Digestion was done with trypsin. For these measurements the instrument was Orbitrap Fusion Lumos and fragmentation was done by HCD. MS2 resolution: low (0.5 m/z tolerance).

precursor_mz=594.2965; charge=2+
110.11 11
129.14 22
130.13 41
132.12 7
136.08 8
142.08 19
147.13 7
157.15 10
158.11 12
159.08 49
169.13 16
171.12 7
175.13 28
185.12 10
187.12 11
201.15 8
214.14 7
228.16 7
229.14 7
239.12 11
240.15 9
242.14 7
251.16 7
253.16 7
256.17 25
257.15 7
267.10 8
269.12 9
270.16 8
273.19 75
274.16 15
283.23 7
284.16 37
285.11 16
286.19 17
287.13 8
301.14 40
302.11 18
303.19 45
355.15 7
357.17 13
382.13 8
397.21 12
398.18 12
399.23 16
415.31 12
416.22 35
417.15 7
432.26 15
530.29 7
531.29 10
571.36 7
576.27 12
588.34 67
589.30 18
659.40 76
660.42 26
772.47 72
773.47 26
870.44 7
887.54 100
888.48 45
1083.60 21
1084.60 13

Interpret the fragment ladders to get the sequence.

The precursor at m/z 594.2965, charge 2+, has a neutral mass of 1186.578 Da.

y series read C-terminus first; origin at water plus a proton (19.018):
y1 175.13: +156.11 = R
y2 303.19: +128.06 = K/Q
y3 432.26: +129.07 = E
y4 531.29: +99.03 = V
y5 588.34: +57.05 = G
y6 659.40: +71.06 = A
y7 772.47: +113.07 = L/I
y8 887.54: +115.07 = D
Intact peptide (MH+) less the final y ion: 300.05 = a gap that fits H + Y, or N + W (order open)

b ladder as read from the N-terminus, with a proton (1.007) as the base:
b2 301.14: +300.13 = a gap that fits H + Y, or N + W (order open)
b3 416.22: +115.08 = D

What the steps support is <gap 300.13>DLAGVE(K/Q)R; they leave the rest open. Leu and Ile weigh the same, so both are written L.

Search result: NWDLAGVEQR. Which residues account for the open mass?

300.13: NW, 300.122 by calculation
Calculated mass 1186.573 Da; observed 1186.578 Da.

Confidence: very high, 99%
Ion assignments: y1 = 175.13; y2 = 303.19; y3 = 432.26; y4 = 531.29; y5 = 588.34; y6 = 659.40; y7 = 772.47; y8 = 887.54; b2 = 301.14; b3 = 416.22; y1-18 = 157.15; y1-17 = 158.11; y2-17 = 286.19; y3-17 = 415.31; y5-17 = 571.36; y8-17 = 870.44; b2-18 = 283.23; b2-17 = 284.16; b3-18 = 398.18; b3-17 = 399.23; a2 = 273.19; immonium W = 159.08; b3 13C = 417.15; y5 13C = 589.30; y6 13C = 660.42; y7 13C = 773.47; y8 13C = 888.48